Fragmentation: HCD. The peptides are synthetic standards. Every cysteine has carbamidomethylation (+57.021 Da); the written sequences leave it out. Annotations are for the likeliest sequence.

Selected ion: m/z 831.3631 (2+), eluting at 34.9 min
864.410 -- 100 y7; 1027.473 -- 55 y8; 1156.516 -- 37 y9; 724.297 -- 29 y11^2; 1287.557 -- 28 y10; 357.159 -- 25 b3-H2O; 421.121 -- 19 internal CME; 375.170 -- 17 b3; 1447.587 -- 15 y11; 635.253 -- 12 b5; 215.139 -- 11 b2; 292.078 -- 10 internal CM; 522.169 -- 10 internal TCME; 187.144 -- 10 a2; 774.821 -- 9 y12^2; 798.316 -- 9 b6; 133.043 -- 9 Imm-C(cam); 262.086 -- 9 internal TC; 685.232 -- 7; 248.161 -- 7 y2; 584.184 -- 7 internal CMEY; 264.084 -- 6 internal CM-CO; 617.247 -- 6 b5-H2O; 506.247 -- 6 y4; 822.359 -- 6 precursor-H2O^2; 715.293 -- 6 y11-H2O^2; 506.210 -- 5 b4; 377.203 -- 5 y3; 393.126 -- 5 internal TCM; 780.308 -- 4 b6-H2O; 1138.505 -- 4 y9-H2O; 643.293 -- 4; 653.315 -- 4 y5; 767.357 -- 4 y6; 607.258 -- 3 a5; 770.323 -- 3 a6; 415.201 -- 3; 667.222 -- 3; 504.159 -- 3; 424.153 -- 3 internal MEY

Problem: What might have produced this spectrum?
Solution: ITCMEYPNFEETK (99%)

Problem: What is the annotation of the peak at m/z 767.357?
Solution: The signal at m/z 767.357 corresponds to y6, namely the last 6 residues (NFEETK), charge 1+.

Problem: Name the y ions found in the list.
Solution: y2, y3, y4, y5, y6, y7, y8, y9, y10, y11 and y12.

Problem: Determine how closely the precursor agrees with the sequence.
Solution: Theoretical m/z 831.3629; mass error +0.2 ppm.